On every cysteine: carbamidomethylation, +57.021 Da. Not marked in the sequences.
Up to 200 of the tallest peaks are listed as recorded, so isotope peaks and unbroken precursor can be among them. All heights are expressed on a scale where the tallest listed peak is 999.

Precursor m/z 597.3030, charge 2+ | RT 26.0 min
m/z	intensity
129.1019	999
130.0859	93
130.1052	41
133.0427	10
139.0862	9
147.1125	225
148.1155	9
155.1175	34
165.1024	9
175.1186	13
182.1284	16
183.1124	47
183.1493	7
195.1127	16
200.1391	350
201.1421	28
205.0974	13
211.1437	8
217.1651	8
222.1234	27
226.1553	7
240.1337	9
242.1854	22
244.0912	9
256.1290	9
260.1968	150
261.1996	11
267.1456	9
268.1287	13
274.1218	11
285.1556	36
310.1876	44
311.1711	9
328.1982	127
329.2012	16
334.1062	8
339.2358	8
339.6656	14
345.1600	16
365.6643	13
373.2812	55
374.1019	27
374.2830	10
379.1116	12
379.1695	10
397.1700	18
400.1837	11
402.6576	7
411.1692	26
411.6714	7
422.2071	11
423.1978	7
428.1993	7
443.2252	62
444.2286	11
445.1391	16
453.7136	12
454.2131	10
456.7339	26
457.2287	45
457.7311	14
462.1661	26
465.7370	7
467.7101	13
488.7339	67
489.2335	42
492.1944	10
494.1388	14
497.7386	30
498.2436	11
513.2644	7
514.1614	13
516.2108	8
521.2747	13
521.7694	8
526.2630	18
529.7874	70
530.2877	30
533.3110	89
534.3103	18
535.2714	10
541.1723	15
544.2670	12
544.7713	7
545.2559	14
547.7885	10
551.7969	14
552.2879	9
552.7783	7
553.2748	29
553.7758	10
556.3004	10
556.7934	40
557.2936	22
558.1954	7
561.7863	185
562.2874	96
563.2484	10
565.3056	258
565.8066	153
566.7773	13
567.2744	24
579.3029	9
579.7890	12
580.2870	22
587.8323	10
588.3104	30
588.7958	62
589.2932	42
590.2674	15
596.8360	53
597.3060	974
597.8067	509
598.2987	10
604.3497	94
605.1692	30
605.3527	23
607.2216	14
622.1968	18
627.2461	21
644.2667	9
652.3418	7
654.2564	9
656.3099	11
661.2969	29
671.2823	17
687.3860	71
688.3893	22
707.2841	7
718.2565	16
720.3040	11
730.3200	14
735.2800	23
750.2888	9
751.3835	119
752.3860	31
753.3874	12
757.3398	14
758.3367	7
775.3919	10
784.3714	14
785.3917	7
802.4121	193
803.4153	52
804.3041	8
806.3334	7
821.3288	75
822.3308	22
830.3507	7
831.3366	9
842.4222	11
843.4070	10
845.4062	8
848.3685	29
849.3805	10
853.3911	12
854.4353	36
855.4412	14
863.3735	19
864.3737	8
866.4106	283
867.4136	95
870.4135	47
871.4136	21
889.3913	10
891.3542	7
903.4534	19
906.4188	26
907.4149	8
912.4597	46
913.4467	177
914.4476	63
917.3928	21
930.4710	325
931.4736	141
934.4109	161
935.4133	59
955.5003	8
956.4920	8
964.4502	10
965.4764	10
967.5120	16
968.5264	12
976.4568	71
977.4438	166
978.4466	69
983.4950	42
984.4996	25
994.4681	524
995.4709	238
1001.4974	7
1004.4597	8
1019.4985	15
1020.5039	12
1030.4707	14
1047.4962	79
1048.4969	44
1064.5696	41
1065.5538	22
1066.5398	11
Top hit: AKQDM[Oxidation]ACLLK
Match confidence: 0.99
Lower-ranked matches: none
Theoretical neutral mass: 1192.5944 Da
Precursor mass error: -2.5 ppm
Matched intensity: 82%
Neutral mass: 1192.591 Da
Residues the ladder does not order: none
Ion assignments:
129.1019,y1-H2O
130.0859,y1-NH3
130.1052,y1-H2O iso1
133.0427,imm. C(cam)
147.1125,y1
148.1155,y1 iso1
182.1284,b2-H2O
183.1124,b2-NH3
200.1391,b2
201.1421,b2 iso1
242.1854,y2-H2O
244.0912,int(QD)
260.1968,y2
261.1996,y2 iso1
274.1218,int(CL)
310.1876,b3-H2O
311.1711,b3-NH3
328.1982,b3
329.2012,b3 iso1
334.1062,int(DM[Oxidation]A)
345.1600,int(ACL)
373.2812,y3
374.2830,y3 iso1
379.1116,int(M[Oxidation]AC)
402.6576,b7-NH3(2+)
411.1692,b7(2+)
411.6714,b7(2+) iso1
443.2252,b4
444.2286,b4 iso1
462.1661,int(QDM[Oxidation]A)
465.7370,y8-CH4SO(2+)
467.7101,b8(2+)
488.7339,y8-H2O(2+)
489.2335,y8-H2O(2+) iso1
492.1944,int(M[Oxidation]ACL)
494.1388,int(DM[Oxidation]AC)
497.7386,y8(2+)
498.2436,y8(2+) iso1
526.2630,b5-CH4SO
529.7874,y9-CH4SO(2+)
530.2877,y9-CH4SO(2+) iso1
533.3110,y4
534.3103,y4 iso1
552.7783,y9-H2O(2+)
553.2748,y9-NH3(2+)
553.7758,y9-NH3(2+) iso1
561.7863,y9(2+)
562.2874,y9(2+) iso1
565.3056,prec-CH4SO(2+)
565.8066,prec-CH4SO(2+) iso1
588.7958,prec-NH3(2+)
589.2932,prec-NH3(2+) iso1
597.3060,prec(2+)
597.8067,prec(2+) iso1
604.3497,y5
605.3527,y5 iso1
644.2667,b6-NH3
661.2969,b6
687.3860,y6-CH4SO
688.3893,y6-CH4SO iso1
751.3835,y6
752.3860,y6 iso1
753.3874,y6 iso2
802.4121,y7-CH4SO
803.4153,y7-CH4SO iso1
804.3041,b7-NH3
821.3288,b7
822.3308,b7 iso1
866.4106,y7
867.4136,y7 iso1
870.4135,b8-CH4SO
871.4136,b8-CH4SO iso1
906.4188,a8
907.4149,a8 iso1
917.3928,b8-NH3
930.4710,y8-CH4SO
931.4736,y8-CH4SO iso1
934.4109,b8
935.4133,b8 iso1
976.4568,y8-H2O
977.4438,y8-NH3
978.4466,y8-NH3 iso1
983.4950,b9-CH4SO
984.4996,b9-CH4SO iso1
994.4681,y8
995.4709,y8 iso1
1019.4985,a9
1020.5039,a9 iso1
1030.4707,b9-NH3
1047.4962,b9
1048.4969,b9 iso1

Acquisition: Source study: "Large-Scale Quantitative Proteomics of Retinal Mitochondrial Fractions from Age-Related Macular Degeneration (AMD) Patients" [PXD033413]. Biological source: Homo sapiens. Sample conditions: material: retinal pigment epithelium, organelle-enriched fraction; clinical group: no AMD (Minnesota Grading System stage 1). For digestion, trypsin was used. Measurements were performed with Orbitrap Fusion Lumos as the instrument.